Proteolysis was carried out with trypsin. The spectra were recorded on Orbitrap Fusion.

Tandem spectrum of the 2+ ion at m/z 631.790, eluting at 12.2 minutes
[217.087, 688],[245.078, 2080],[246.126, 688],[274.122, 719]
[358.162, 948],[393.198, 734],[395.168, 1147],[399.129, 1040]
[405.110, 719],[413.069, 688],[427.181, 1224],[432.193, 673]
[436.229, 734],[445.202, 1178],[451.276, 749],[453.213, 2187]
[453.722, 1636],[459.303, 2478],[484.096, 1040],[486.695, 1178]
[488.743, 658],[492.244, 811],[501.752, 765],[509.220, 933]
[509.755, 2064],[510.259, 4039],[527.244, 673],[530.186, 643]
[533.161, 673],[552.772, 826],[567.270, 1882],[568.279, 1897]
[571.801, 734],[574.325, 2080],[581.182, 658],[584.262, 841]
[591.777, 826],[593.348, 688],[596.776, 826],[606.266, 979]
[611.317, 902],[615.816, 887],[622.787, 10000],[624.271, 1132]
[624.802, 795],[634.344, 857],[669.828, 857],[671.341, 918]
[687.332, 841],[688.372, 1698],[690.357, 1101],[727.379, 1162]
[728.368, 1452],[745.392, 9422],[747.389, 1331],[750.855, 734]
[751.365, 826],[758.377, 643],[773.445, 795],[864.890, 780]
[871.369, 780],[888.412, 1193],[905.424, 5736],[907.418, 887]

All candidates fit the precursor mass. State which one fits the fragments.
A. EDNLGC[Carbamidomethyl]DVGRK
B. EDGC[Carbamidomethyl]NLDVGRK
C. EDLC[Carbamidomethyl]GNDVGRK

C, peptide EDLC[Carbamidomethyl]GNDVGRK. b and y ions with a match: 5 for A, 5 for B and 10 for C.

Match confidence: 0.99
Ions assigned: b2 at 245.078, int LC[Carbamidomethyl]-CO at 246.126, int LC[Carbamidomethyl] at 274.122, b3 at 358.162, y8++ at 453.213, y4 at 459.303, y9++ at 509.755, y10++ at 567.270, y5 at 574.325, precursor-H2O++ at 622.787, y6-NH3 at 671.341, y6 at 688.372, y7-H2O at 727.379, y7-NH3 at 728.368, y7 at 745.392, y8-NH3 at 888.412, y8 at 905.424